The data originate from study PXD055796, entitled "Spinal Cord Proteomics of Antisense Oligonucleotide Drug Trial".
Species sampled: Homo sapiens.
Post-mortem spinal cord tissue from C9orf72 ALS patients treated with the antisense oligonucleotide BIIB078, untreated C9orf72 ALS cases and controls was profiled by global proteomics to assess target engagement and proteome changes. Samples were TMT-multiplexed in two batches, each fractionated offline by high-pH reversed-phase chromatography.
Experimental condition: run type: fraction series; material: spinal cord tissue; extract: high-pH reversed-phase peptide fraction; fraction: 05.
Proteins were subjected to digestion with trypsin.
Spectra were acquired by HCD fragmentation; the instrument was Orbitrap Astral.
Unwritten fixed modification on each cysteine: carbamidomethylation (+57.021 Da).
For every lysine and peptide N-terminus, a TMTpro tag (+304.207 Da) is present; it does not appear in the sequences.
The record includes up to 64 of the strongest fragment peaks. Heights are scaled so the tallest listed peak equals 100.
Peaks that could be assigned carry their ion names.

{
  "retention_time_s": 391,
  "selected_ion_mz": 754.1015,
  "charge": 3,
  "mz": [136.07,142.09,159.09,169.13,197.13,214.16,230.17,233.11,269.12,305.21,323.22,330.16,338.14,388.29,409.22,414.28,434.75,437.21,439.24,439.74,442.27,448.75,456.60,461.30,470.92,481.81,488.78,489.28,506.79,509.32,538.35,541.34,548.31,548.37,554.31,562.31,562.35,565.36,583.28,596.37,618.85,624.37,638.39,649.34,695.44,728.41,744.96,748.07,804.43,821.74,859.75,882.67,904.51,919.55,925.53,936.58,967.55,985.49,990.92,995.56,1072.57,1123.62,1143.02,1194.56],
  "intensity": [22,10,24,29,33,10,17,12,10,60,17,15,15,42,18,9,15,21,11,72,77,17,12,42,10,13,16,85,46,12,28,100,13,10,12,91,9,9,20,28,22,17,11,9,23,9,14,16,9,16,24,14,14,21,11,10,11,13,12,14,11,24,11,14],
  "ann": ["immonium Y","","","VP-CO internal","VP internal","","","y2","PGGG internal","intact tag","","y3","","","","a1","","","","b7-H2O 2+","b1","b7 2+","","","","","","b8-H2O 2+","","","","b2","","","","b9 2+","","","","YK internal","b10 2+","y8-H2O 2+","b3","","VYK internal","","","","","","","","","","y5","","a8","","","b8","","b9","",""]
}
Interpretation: HVPGGGSVQIVYKPVD
Match confidence: high, 99%
Not ruled out: nothing close
Modifications: only the fixed ones | Elemental formula: C91[13C]14H168N22[15N]4O28 | Monoisotopic mass: 2259.2872 Da | Mass error: -2.0 ppm | Explained intensity: 54% | Cleavages seen: 10 of 15 | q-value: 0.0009 | Protein: Microtubule-associated protein tau (MAPT, P10636) | Precursor neutral mass: 2259.283 Da